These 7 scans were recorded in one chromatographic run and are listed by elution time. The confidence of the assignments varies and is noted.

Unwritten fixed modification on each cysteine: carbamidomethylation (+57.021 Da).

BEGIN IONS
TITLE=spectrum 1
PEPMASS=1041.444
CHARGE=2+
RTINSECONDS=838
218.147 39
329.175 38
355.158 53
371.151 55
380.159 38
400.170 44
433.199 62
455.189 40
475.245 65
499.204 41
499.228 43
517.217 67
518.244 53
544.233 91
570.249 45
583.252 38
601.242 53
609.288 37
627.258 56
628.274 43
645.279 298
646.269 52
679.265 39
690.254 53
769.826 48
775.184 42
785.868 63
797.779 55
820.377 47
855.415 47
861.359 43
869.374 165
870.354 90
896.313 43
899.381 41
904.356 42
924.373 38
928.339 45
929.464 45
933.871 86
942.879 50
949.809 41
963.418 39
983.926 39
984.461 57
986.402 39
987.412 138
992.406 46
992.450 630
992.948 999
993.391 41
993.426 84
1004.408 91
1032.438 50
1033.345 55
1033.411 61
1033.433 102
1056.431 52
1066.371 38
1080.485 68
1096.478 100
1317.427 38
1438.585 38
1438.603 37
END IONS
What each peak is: 218.147 [y2 +AK]; 475.245 [y5 +GAE]; 929.464 [y9]; 1096.478 [y10 +S(+79.97)]; 769.826 [y14 2+]; 869.374 [y16 2+ +AQ]; 544.233 [b6]; 645.279 [b7 +T]; 986.402 [b10 +PED]; 329.175 [y3-H2O]; 820.377 [y16-H3PO4 2+]; 627.258 [b7-H2O]; 924.373 [b18-NH3 2+]; 992.450 [p-H3PO4 2+]; 1032.438 [p-H2O 2+]; 992.948 [p-H3PO4 2+ 13C]
Sequence: SGAEAQTPEDS(+79.97)PNRSGAEAK
Chance of being right: 75%
Other possibilities: SGAEAQTPEDSPNRS(+79.97)GAEAK (10%)
Too few site-determining ions to place the modification firmly.

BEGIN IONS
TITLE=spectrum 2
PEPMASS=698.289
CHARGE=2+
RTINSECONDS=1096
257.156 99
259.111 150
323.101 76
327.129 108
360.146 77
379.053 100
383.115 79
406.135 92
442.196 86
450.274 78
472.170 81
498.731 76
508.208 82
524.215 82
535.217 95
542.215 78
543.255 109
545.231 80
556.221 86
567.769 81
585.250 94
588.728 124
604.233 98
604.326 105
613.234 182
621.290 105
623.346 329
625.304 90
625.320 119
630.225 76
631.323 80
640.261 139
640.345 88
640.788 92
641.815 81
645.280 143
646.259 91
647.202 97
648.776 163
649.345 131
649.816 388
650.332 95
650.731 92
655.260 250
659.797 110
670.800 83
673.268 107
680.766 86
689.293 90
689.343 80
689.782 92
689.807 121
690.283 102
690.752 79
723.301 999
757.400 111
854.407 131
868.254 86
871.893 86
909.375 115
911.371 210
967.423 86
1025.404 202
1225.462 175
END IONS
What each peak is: 723.301 [y7]; 909.375 [y9 +GE]; 556.221 [y11 2+ +SD]; 1225.462 [y13 +GG]; 613.234 [y13 2+]; 673.268 [b8]; 625.320 [y7-H3PO4]; 604.233 [y13-H2O 2+]; 655.260 [b8-H2O]; 967.423 [b12-H2O]; 645.280 [a8]; 689.293 [p-H2O 2+]; 689.782 [p-NH3 2+]; 690.283 [p-NH3 2+ 13C]
Sequence: GLGGSDGEPASGS(+79.97)PK
Chance of being right: 70%
Other possibilities: GLGGSDGEPAS(+79.97)GSPK (20%)
Too few site-determining ions to place the modification firmly.

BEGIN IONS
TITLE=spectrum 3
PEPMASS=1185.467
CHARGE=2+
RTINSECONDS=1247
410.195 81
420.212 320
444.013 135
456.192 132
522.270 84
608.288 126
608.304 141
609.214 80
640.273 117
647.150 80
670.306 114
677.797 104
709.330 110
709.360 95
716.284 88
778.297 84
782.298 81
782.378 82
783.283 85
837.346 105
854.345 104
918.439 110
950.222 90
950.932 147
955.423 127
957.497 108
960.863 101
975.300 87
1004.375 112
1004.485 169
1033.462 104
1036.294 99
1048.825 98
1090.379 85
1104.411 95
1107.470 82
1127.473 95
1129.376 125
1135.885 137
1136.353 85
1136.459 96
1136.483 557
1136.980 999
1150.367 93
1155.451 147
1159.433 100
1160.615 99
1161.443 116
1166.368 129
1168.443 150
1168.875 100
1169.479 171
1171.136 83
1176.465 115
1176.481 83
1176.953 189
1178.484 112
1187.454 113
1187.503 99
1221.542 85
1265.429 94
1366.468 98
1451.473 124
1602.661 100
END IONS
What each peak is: 420.212 [y4]; 608.304 [y6 +ST]; 709.360 [y7 +T]; 1004.485 [y10 +SHA]; 854.345 [b8]; 1366.468 [b12]; 782.298 [b15-H3PO4 2+]; 1136.483 [p-H3PO4 2+]; 1176.465 [p-H2O 2+]; 1176.953 [p-NH3 2+]; 1136.980 [p-H3PO4 2+ 13C]
Sequence: YSISSDNSDT(+79.97)TDSHATSTSASR
Chance of being right: 15%
Other possibilities: YSISS(+79.97)DNSDTTDSHATSTSASR (10%); YS(+79.97)ISSDNSDTTDSHATSTSASR (10%); YSISSDNS(+79.97)DTTDSHATSTSASR (10%)
Too few site-determining ions to place the modification firmly.

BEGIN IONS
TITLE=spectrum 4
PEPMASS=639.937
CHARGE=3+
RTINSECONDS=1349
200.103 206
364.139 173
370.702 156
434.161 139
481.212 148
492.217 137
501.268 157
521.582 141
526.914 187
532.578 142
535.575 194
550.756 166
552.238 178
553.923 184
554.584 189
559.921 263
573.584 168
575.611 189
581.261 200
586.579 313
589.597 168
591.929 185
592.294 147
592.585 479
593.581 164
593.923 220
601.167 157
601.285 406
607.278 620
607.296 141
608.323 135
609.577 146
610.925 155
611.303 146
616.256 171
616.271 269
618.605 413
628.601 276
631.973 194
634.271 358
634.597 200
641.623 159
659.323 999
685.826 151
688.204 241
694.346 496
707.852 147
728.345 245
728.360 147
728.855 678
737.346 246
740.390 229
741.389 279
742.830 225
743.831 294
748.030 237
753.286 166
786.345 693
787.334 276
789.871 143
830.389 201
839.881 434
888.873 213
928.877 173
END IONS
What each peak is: 740.390 [y6]; 370.702 [y6 2+]; 659.323 [y12 2+]; 742.830 [y13 2+ +S(+79.97)]; 786.345 [y14 2+ +S]; 592.585 [y16 3+ +GM(+15.99)]; 200.103 [b3 +AAG]; 601.167 [b6 +M(+15.99)SS(+79.97)]; 607.278 [p-H3PO4 3+]; 634.271 [p-NH3 3+]
Sequence: AAGM(+15.99)SS(+79.97)PGAQSHPEELPR
Chance of being right: 85%
Other possibilities: none
Calculated mass: 1916.8088 Da
Residues the ladder does not order: P7-H12, P13-R18

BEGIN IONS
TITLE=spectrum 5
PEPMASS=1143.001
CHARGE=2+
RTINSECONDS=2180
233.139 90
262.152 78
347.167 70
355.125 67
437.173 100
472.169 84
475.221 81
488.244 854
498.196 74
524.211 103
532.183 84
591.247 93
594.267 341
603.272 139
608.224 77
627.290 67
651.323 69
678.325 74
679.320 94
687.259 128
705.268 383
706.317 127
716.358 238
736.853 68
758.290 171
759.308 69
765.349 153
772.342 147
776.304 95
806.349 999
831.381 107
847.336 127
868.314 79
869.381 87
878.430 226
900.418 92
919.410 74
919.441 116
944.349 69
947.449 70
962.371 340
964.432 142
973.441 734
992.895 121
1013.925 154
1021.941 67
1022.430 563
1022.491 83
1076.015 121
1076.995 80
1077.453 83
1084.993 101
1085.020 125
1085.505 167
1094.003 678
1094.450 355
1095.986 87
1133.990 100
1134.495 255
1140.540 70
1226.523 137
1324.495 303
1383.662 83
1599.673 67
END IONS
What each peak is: 594.267 [y6]; 806.349 [y8 +PD]; 919.441 [y9 +L]; 1022.430 [y19 2+]; 678.325 [b6]; 765.349 [b7 +S]; 878.430 [b8 +L]; 973.441 [y19-H3PO4 2+]; 1013.925 [y19-NH3 2+]; 1077.453 [y20-H2O 2+]; 947.449 [b9-H3PO4]; 1094.003 [p-H3PO4 2+]; 1133.990 [p-H2O 2+]; 1134.495 [p-NH3 2+]; 437.173 [int PDSH]; 472.169 [int PDGSD]; 524.211 [int PDSHS]
Sequence: IQPDSHSLS(+79.97)YGTLPDGSDSTK
Chance of being right: 75%
Other possibilities: IQPDSHSLSYGT(+79.97)LPDGSDSTK (10%)
Too few site-determining ions to place the modification firmly.

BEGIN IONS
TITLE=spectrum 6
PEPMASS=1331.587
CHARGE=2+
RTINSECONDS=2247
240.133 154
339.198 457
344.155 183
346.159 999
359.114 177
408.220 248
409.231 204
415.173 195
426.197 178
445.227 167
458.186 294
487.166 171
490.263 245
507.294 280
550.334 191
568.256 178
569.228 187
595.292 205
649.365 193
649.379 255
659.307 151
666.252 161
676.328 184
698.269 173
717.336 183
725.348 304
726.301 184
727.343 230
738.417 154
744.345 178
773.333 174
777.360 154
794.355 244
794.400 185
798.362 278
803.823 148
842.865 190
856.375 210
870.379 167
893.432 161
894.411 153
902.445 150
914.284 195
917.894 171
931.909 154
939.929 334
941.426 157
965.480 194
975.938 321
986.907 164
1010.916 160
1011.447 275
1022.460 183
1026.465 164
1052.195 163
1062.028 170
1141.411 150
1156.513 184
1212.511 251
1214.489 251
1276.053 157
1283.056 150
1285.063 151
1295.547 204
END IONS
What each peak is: 346.159 [y3 +PTE]; 445.227 [y4 +V]; 339.198 [b4]; 507.294 [b6 +PA]; 649.365 [b8 +AA]
Sequence: VAPAPAAADAEVEQTDAES(+79.97)KDAVPTE
Chance of being right: 50%
Other possibilities: VAPAPAAADAEVEQT(+79.97)DAESKDAVPTE (10%)
Too few site-determining ions to place the modification firmly.

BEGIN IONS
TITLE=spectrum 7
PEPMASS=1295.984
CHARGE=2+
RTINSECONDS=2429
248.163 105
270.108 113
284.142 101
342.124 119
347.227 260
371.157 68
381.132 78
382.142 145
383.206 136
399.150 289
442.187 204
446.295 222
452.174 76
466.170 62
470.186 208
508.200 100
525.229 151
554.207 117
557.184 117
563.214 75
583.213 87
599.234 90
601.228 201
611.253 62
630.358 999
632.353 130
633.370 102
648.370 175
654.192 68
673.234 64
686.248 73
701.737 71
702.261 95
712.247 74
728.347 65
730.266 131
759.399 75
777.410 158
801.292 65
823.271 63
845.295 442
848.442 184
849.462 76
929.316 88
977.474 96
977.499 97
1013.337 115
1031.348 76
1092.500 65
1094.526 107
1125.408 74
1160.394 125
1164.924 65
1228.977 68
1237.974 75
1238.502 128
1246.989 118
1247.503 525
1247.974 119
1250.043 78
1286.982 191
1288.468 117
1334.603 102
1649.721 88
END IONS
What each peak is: 248.163 [y2 +TK]; 347.227 [y3 +V]; 446.295 [y4 +V]; 648.370 [y5 +W(+15.99)]; 777.410 [y6 +E]; 848.442 [y7 +A]; 977.499 [y8 +E]; 1092.500 [y9 +D]; 270.108 [b3 +GPD]; 399.150 [b4 +E]; 470.186 [b5 +A]; 601.228 [b6 +M]; 730.266 [b7 +E]; 845.295 [b8 +D]; 1031.348 [b10 +GE]; 1160.394 [b11 +E]; 630.358 [y5-H2O]; 759.399 [y6-H2O]; 452.174 [b5-H2O]; 583.213 [b6-H2O]; 712.247 [b7-H2O]; 1013.337 [b10-H2O]; 371.157 [a4]; 1246.989 [p-H3PO4 2+]; 1286.982 [p-H2O 2+]
Sequence: GPDEAMEDGEEGS(+79.97)DDEAEW(+15.99)VVTK
Chance of being right: 99%
Other possibilities: none
Calculated mass: 2589.9578 Da
Residues the ladder does not order: G1-D3, G9-E10, G12-D14, T22-K23

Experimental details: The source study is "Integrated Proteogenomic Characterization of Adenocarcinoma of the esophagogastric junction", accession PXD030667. The sample was obtained from Homo sapiens. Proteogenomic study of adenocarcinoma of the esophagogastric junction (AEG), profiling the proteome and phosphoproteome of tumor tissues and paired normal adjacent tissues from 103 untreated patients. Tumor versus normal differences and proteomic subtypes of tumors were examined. Enzymatic digestion was performed using trypsin. These spectra were measured on autoflex.